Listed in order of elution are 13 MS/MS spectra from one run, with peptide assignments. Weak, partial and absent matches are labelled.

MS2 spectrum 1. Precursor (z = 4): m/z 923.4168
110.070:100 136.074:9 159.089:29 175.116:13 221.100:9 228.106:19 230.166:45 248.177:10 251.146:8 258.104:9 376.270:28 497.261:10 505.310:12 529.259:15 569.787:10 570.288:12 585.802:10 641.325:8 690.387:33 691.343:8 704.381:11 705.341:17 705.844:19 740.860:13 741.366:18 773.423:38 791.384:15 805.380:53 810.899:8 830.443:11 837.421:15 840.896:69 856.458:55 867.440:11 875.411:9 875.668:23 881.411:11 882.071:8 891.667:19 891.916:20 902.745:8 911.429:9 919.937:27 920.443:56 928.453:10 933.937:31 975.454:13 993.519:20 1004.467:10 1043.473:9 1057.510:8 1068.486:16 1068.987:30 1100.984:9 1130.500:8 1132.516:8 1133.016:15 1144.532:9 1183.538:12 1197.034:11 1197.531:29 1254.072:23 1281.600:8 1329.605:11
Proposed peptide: [TMT6plex]-AQQFYRDAAEAEAWMGEQELHM[Dioxidation]M[Oxidation]GQEK[TMT6plex] 0.40
Annotated peaks: immonium H (110.070), immonium Y (136.074), immonium W (159.089), tag ion (230.166), internal LH (251.146), internal EQ (258.104), y1 (376.270), y2 (505.310), b7(2+) (569.787), b7(2+) isotope (570.288), y4 (690.387), b4 (704.381), b10(2+) (705.341), b10(2+) isotope (705.844), b11(2+) (740.860), b11(2+) isotope (741.366), y5-CH4SO (773.423), b12(2+) (805.380), y5 (837.421), b13(2+) (840.896), b5 (867.440), b14(2+) (933.937)

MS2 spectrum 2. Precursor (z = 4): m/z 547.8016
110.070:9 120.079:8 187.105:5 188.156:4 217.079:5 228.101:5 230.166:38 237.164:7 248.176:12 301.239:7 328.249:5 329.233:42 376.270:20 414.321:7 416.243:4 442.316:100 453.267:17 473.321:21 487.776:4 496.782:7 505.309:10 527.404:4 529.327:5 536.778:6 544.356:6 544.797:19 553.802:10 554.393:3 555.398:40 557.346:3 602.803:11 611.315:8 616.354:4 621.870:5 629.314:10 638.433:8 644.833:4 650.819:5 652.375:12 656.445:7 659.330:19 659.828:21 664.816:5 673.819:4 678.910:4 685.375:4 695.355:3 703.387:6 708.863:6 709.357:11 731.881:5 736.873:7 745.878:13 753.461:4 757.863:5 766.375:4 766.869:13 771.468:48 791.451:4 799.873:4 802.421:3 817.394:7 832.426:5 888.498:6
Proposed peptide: [TMT6plex]-VLITDVN[Ammonia-loss]DNSPRFEK[TMT6plex] 0.35
Annotated peaks: immonium F (120.079), internal TD (217.079), tag ion (230.166), a1 (301.239), b1 (329.233), y1 (376.270), a2 (414.321), b2 (442.316), y5(2+) (453.267), y6-H2O(2+) (487.776), y6(2+) (496.782), y2 (505.309), a3 (527.404), y7-H2O(2+) (544.797), y7(2+) (553.802), b3 (555.398), y8-NH3(2+) (602.803), y8(2+) (611.315), b4-H2O (638.433), y9-H2O(2+) (650.819), y3 (652.375), b4 (656.445), y9(2+) (659.828), y10(2+) (709.357), b5-H2O (753.461), y11-H2O(2+) (757.863), y11(2+) (766.869), b5 (771.468), y4-NH3 (791.451), y12(2+) (817.394), y5-NH3 (888.498)

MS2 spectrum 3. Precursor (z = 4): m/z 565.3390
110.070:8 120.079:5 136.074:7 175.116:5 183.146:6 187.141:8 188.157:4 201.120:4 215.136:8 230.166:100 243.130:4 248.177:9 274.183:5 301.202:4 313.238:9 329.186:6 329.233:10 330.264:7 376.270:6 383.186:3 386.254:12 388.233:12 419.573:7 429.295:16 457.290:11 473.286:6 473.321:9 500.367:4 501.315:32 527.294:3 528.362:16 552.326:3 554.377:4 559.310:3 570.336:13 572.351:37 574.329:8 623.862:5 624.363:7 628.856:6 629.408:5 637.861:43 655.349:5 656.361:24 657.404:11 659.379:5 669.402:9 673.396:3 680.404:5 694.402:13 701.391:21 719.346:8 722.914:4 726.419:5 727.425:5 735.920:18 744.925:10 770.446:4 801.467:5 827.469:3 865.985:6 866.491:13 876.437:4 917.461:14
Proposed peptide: no reliable match

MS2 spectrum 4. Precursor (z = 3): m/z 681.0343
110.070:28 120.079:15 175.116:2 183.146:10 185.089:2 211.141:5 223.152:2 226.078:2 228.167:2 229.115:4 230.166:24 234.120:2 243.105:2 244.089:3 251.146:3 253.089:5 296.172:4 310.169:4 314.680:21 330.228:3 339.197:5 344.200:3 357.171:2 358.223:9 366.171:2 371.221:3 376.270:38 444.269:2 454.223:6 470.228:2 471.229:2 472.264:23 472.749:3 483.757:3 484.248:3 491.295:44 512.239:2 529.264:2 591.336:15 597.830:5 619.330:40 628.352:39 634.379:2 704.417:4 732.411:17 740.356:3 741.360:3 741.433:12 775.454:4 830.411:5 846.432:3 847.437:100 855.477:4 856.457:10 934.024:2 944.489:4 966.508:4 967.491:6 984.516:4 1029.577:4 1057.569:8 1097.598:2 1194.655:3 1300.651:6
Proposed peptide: [TMT6plex]-QNFIDPLQN[Deamidated]LHDK[TMT6plex] 0.98
Mods: a TMT 6/10/11-plex tag on the N-terminus, deamidation on N9 and a TMT 6/10/11-plex tag on K13
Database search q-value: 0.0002
Annotated peaks: immonium H (110.070), immonium F (120.079), internal PL-CO (183.146), internal PL (211.141), internal LH-CO (223.152), internal ID (229.115), tag ion (230.166), internal QN[Deamidated] (244.089), internal LH (251.146), internal HD (253.089), y3(2+) (314.680), a1 (330.228), internal PLQ (339.197), internal LQN[Deamidated] (357.171), b1 (358.223), internal N[Deamidated]LH (366.171), y4(2+) (371.221), y1 (376.270), a2 (444.269), internal DPLQ (454.223), b2 (472.264), y6-H2O(2+) (483.757), y6-NH3(2+) (484.248), y2 (491.295), a3 (591.336), y8(2+) (597.830), b3 (619.330), y3 (628.352), a4 (704.417), b4 (732.411), y4 (741.433), b5-NH3 (830.411), b5 (847.437), y5 (856.457), b6 (944.489), y6-H2O (966.508), y6-NH3 (967.491), y6 (984.516), a7 (1029.577), b7 (1057.569), y7 (1097.598), y8 (1194.655), b9 (1300.651)

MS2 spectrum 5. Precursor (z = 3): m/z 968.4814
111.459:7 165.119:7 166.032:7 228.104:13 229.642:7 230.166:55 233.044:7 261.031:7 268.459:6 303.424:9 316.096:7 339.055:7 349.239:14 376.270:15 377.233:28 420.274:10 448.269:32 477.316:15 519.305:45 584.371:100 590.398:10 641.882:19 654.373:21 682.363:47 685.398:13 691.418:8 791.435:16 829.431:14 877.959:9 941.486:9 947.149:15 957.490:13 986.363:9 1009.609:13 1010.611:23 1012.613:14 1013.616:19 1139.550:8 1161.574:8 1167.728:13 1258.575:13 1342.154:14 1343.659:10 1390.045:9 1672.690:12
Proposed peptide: [TMT6plex]-FAAYFQQ[Deamidated]GDM[Oxidation]ESN[Deamidated]GK[TMT6plex]YITK[TMT6plex] 0.90
Mods: a TMT 6/10/11-plex tag on the N-terminus, deamidation on Q7, oxidation on M10, deamidation on N13, a TMT 6/10/11-plex tag on K15 and a TMT 6/10/11-plex tag on K19
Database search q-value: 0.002
Annotated peaks: tag ion (230.166), a1 (349.239), y1 (376.270), b1 (377.233), a2 (420.274), b2 (448.269), y2 (477.316), b3 (519.305), y6(2+) (584.371), y3 (590.398), y7(2+) (641.882), a4 (654.373), b4 (682.363), y8(2+) (685.398), b5 (829.431), precursor-CH4SO(3+) (947.149), b6 (957.490), y6 (1167.728), b9 (1258.575)

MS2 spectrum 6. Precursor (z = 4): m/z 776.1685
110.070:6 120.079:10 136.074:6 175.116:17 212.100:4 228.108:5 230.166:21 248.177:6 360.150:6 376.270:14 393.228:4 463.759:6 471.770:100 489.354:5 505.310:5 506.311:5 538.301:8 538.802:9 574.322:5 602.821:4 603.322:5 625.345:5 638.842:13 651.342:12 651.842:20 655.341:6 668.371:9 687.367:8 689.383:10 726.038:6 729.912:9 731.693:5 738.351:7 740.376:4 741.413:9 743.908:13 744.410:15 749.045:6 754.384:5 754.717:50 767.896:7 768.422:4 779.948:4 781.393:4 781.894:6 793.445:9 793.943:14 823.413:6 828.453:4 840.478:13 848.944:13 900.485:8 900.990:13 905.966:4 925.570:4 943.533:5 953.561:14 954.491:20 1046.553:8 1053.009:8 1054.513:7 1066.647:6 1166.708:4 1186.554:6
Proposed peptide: [TMT6plex]-C[Carbamidomethyl]EIK[TMT6plex]GTEPIVVDPFDPRGSGSLLR via the M+1 peak 0.90
Mods: a TMT 6/10/11-plex tag on the N-terminus, carbamidomethylation on C1 and a TMT 6/10/11-plex tag on K4
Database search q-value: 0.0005
Annotated peaks: immonium F (120.079), y1 (175.116), tag ion (230.166), internal DPF (360.150), y9(2+) (471.770), b6(2+) (574.322), y11(2+) (602.821), y11(2+) isotope (603.322), b7(2+) (638.842), y12(2+) (651.342), y12(2+) isotope (651.842), b8(2+) (687.367), y7 (689.383), b9(2+) (743.908), b9(2+) isotope (744.410), b10(2+) (793.445), b10(2+) isotope (793.943), y8-NH3 (828.453), b12(2+) (900.485), b12(2+) isotope (900.990)

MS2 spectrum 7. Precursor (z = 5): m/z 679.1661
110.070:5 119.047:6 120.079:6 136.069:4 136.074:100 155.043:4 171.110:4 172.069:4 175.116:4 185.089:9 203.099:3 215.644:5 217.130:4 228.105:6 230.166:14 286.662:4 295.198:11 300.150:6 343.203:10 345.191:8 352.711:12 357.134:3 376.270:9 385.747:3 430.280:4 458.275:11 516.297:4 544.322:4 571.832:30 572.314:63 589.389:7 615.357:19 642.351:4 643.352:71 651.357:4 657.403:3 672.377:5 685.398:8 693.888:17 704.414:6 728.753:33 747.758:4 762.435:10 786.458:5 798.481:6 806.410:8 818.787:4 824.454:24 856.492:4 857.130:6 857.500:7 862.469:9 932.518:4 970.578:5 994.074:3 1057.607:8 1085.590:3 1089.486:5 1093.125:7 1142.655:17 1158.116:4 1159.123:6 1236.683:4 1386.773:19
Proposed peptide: [TMT6plex]-DINAYNGETPTEK[TMT6plex]LPFPIIDDK[TMT6plex]GR via the M+1 peak 0.65; alternatively [TMT6plex]-DINAYN[Deamidated]GETPTEK[TMT6plex]LPFPIIDDK[TMT6plex]GR 0.35
A deamidated peptide is hard to tell from a heavier isotope of the unmodified one.
Annotated peaks, taking the likeliest candidate: immonium F (120.079), immonium Y (136.074), internal NG (172.069), y1 (175.116), tag ion (230.166), y3(2+) (295.198), internal TPT (300.150), b1 (345.191), y4(2+) (352.711), a2 (430.280), b2 (458.275), a3 (544.322), y8(2+) (571.832), b3 (572.314), y3 (589.389), a4 (615.357), b4 (643.352), internal PTEK[TMT6plex] (685.398), y10(2+) (693.888), y4 (704.414), y15(3+) (728.753), y16(3+) (762.435), internal PTEK[TMT6plex]L (798.481), b5 (806.410), y18(3+) (824.454), y19(3+) (862.469), y6 (932.518), b8-NH3 (1089.486), y8 (1142.655), y10 (1386.773)

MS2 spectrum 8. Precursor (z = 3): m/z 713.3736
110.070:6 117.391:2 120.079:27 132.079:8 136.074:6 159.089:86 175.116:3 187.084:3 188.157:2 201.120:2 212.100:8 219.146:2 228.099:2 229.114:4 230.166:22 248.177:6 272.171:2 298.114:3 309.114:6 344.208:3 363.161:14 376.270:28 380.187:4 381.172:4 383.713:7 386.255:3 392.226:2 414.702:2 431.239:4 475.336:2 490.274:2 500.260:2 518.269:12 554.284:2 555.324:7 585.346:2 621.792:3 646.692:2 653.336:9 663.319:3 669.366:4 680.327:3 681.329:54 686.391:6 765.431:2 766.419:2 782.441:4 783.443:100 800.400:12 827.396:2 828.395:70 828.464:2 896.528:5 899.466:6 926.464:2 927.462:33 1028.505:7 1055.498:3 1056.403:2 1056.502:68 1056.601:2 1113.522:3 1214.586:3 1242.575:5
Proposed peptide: [TMT6plex]-NSSYFVEWIPNN[Ammonia-loss]VK[TMT6plex] 0.70; alternatively [TMT6plex]-NSSYFVEWIPN[Ammonia-loss]NVK[TMT6plex] 0.05
Same sequence; the site is what is uncertain.
Annotated peaks, taking the likeliest candidate: immonium F (120.079), immonium Y (136.074), immonium W (159.089), internal VE-CO (201.120), internal PN (212.100), internal VE (229.114), tag ion (230.166), internal PNN[Ammonia-loss] (309.114), b1 (344.208), y1 (376.270), y5-NH3(2+) (383.713), y5(2+) (392.226), b2 (431.239), y2 (475.336), a3 (490.274), b3-H2O (500.260), b3 (518.269), y3-NH3 (555.324), a4 (653.336), b4-H2O (663.319), y4-NH3 (669.366), b4 (681.329), y4 (686.391), y5-NH3 (766.419), y5 (783.443), a5 (800.400), b5 (828.395), y6 (896.528), a6 (899.466), b6 (927.462), a7 (1028.505), b7 (1056.502), a8 (1214.586), b8 (1242.575)

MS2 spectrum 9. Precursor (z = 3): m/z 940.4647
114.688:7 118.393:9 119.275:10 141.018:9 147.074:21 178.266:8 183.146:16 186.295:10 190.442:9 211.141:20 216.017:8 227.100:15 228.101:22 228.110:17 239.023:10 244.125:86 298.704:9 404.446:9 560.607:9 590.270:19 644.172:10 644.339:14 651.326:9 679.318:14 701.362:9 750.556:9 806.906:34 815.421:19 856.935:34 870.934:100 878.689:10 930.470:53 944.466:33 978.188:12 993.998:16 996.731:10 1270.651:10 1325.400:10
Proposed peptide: [TMT6plex]-SSSGMPIRIENPNQFVPLYTDPQ 0.90
Mods: a TMT 6/10/11-plex tag on the N-terminus
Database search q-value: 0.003
Peptide ends: one end was not made by the enzyme
Annotated peaks: y1 (147.074), internal PI-CO (183.146), internal PI (211.141), y2-NH3 (227.100), y2 (244.125), internal PLYTD (590.270), b10(2+) (644.339), a5 (651.326), b5 (679.318), b11(2+) (701.362), b13(2+) (806.906), b14(2+) (870.934), b15(2+) (944.466), b16(2+) (993.998), b10-NH3 (1270.651)

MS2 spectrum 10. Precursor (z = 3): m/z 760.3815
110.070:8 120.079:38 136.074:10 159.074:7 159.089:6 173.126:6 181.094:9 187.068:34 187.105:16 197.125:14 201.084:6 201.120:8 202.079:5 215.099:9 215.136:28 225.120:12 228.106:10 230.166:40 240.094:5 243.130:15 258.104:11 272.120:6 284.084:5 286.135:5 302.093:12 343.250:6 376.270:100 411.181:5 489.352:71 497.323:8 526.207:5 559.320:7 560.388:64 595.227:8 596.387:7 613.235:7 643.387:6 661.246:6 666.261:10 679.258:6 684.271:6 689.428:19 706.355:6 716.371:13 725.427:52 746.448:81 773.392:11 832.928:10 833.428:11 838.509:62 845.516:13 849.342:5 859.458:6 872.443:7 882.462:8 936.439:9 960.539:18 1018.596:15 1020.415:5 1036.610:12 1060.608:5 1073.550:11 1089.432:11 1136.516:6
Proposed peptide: ELGEDSAFGNSLVDVGEALK[TMT6plex] 0.90
Mods: a TMT 6/10/11-plex tag on K20
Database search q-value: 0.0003
Annotated peaks: immonium F (120.079), internal SA (159.074), internal SL-CO (173.126), internal GE (187.068), internal VD-CO (187.105), internal EA (201.084), internal SL (201.120), internal NS (202.079), internal VD (215.099), a2 (215.136), b2-H2O (225.120), tag ion (230.166), internal GEA-H2O (240.094), b2 (243.130), internal GEA (258.104), internal DVG (272.120), internal GED-H2O (284.084), internal VGE (286.135), internal GED (302.093), y1 (376.270), b4-H2O (411.181), y2 (489.352), b5-H2O (526.207), y3 (560.388), b6-H2O (613.235), b7-H2O (684.271), y4 (689.428), y5 (746.448), y6 (845.516), b8 (849.342), y15-H2O(2+) (859.458), y7 (960.539), b10 (1020.415), b11-H2O (1089.432)

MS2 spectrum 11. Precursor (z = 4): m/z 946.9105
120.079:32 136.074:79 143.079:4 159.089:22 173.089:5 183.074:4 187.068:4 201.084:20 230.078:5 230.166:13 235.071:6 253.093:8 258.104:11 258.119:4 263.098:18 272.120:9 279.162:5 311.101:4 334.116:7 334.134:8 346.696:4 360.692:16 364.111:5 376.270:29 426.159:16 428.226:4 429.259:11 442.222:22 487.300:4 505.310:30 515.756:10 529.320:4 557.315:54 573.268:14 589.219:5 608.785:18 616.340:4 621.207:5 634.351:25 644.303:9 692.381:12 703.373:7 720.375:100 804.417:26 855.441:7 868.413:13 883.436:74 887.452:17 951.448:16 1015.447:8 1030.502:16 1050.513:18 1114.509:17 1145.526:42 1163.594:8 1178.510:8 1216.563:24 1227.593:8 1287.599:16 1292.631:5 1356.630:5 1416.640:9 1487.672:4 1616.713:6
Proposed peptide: [TMT6plex]-AQQYYFDAAEAEAWM[Oxidation]SEQELYM[Dioxidation]MSEEK[TMT6plex] 0.45; alternatively [TMT6plex]-AQQYYFDAAEAEAWM[Oxidation]SEQELYMM[Dioxidation]SEEK[TMT6plex] 0.30; alternatively [TMT6plex]-AQQYYFDAAEAEAW[Oxidation]MSEQELYM[Dioxidation]MSEEK[TMT6plex] 0.10
Same sequence; the site is what is uncertain.
Annotated peaks, taking the likeliest candidate: immonium F (120.079), immonium Y (136.074), internal AA (143.079), immonium W (159.089), internal AE-CO (173.089), internal AE-H2O (183.074), internal DA (187.068), internal AE (201.084), tag ion (230.166), internal M[Oxidation]S (235.071), internal EQ (258.104), internal AW (258.119), internal FD (263.098), internal AAE (272.120), internal WM[Oxidation] (334.116), internal FDA (334.134), internal M[Oxidation]SE (364.111), y1 (376.270), internal YFD (426.159), b2 (429.259), y2-H2O (487.300), y2 (505.310), a3 (529.320), b3 (557.315), internal YYFD (589.219), y3-H2O (616.340), y3 (634.351), a4 (692.381), y4-H2O (703.373), b4 (720.375), a5 (855.441), b5 (883.436), y6 (1015.447), b6 (1030.502), b7 (1145.526), y7 (1178.510), b8 (1216.563), b9 (1287.599), b10 (1416.640), b11 (1487.672), b12 (1616.713)

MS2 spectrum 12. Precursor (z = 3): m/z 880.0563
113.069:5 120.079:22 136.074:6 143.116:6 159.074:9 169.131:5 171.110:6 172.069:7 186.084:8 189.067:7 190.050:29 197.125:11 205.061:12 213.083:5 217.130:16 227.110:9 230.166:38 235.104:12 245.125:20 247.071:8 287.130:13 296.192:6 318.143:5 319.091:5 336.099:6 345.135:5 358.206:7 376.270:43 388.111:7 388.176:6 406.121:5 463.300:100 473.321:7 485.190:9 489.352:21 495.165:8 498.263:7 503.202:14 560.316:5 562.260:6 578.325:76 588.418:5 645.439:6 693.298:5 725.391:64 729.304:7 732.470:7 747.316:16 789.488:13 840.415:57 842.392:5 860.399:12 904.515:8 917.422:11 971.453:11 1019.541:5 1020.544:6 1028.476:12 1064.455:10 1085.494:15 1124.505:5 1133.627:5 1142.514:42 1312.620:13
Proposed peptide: TGQTDPFLGM[Oxidation]MMGLGGGMDFDSK[TMT6plex] 0.85; alternatively TGQTDPFLGMM[Oxidation]MGLGGGMDFDSK[TMT6plex] 0.05; alternatively TGQTDPFLGMMM[Oxidation]GLGGGMDFDSK[TMT6plex] 0.05
Same sequence; the site is what is uncertain.
Mods: oxidation on M10 and a TMT 6/10/11-plex tag on K23
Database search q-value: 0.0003
Annotated peaks, taking the likeliest candidate: immonium F (120.079), internal LG-CO (143.116), b2 (159.074), internal LG (171.110), internal GGG (172.069), internal GQ (186.084), internal MG (189.067), internal GM[Oxidation] (205.061), internal DP (213.083), internal PF-CO (217.130), tag ion (230.166), internal PF (245.125), internal MD (247.071), b3 (287.130), internal LGM[Oxidation] (318.143), internal GM[Oxidation]M (336.099), internal QTD (345.135), internal PFL (358.206), y1 (376.270), b4 (388.176), y2 (463.300), b5-H2O (485.190), b5 (503.202), y3-H2O (560.316), internal PFLGM[Oxidation] (562.260), y3 (578.325), internal PFLGM[Oxidation]M (693.298), y4 (725.391), b7-H2O (729.304), b7 (747.316), y5 (840.415), b8-H2O (842.392), b8 (860.399), b9 (917.422), y6 (971.453), y7 (1028.476), b10 (1064.455), y8 (1085.494), y9-H2O (1124.505), y9 (1142.514), y11 (1312.620)

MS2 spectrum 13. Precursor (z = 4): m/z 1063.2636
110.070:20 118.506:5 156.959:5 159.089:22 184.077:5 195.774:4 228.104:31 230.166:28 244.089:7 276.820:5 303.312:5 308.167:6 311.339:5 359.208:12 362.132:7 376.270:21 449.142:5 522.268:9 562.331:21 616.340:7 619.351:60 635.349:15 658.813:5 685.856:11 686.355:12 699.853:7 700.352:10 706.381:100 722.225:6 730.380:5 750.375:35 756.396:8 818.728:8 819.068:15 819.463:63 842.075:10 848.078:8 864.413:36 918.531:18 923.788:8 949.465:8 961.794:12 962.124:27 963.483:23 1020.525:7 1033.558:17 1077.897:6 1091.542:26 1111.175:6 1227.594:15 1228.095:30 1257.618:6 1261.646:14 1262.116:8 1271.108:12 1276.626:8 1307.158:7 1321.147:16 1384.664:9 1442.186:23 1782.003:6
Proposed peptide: [TMT6plex]-EYLDNVQLGHILEREGGWDSVQDWM[Oxidation]DVLSGGEK[TMT6plex] via the M+1 peak 0.80; alternatively [TMT6plex]-EYLDNVQLGHILEREGGWDSVQDW[Oxidation]MDVLSGGEK[TMT6plex] via the M+1 peak 0.20
Same sequence; the site is what is uncertain.
Annotated peaks, taking the likeliest candidate: immonium H (110.070), immonium W (159.089), tag ion (230.166), internal QD (244.089), internal LGH (308.167), b1 (359.208), internal M[Oxidation]DV (362.132), y1 (376.270), internal DWM[Oxidation] (449.142), b2 (522.268), y3 (562.331), y4 (619.351), b3 (635.349), b10(2+) (699.853), b10(2+) isotope (700.352), y5 (706.381), b4 (750.375), b11(2+) (756.396), b19(3+) (818.728), b19(3+) isotope (819.068), y6 (819.463), b5 (864.413), y7 (918.531), b23(3+) (961.794), b23(3+) isotope (962.124), b6 (963.483), y8 (1033.558), b7 (1091.542), b26(3+) (1111.175), b19(2+) (1227.594), b19(2+) isotope (1228.095), b9 (1261.646), b20-H2O(2+) (1262.116), b20(2+) (1271.108), b22(2+) (1384.664), b23(2+) (1442.186)

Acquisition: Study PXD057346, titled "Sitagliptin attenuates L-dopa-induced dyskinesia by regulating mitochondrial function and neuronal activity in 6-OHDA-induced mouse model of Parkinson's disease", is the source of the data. In terms of species, the sample is from Mus musculus. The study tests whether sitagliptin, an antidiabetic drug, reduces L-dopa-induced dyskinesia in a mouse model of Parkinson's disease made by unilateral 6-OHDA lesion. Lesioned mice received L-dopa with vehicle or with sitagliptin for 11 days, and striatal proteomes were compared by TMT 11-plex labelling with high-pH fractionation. The sample: run type: fraction series; material: striatum; mixed conditions: vehicle + L-dopa and sitagliptin + L-dopa; fraction: fraction 05. Digestion was done with trypsin. Instrument: Orbitrap Exploris 240; fragmentation: HCD.